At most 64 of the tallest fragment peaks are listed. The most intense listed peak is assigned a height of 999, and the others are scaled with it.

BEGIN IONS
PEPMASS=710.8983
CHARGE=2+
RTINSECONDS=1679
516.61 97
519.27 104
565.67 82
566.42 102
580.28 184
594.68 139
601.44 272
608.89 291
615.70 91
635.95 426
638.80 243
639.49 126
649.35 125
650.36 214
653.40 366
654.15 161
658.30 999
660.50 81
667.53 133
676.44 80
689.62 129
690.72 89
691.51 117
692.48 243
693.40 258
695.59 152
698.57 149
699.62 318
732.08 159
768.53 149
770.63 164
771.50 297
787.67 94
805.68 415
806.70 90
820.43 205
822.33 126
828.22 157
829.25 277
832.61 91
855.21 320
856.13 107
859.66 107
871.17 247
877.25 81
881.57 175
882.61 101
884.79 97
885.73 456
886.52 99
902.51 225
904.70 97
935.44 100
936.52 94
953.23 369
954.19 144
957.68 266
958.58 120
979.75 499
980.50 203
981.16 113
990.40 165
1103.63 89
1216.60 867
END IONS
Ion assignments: 519.27 is y6 | 601.44 is b6 | 650.36 is y7 | 658.30 is b7 | 771.50 is b8 | 820.43 is y9 | 902.51 is b9 | 990.40 is y11 | 1103.63 is y12 or b12 | 1216.60 is b13
Best match: IGFLGLGLMGSGIVS
How sure: 0.99
Other candidates: n/a
Monoisotopic mass: 1419.7796 Da | Backbone bonds with an ion: 6 of 14 | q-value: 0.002 | Protein match: Cytokine-like nuclear factor N-PAC (GLYR1, Q49A26) | Protein positions: 270-284 | Neutral mass: 1419.782 Da | Cleavage: one end was not made by the enzyme

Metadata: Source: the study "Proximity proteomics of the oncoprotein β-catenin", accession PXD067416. The analysed material came from Homo sapiens. Sample conditions: strain: HEK293T; material: cells, streptavidin pull-down of biotinylated proteins; treatment: biotin; dose: 50 µM biotin; time: 18 h biotin labelling; medium: DMEM with 10% fetal bovine serum. Digested with trypsin. Mass spectrometer: LTQ Orbitrap Velos. Fragmentation method: CID. Fragment tolerance: 0.5 m/z.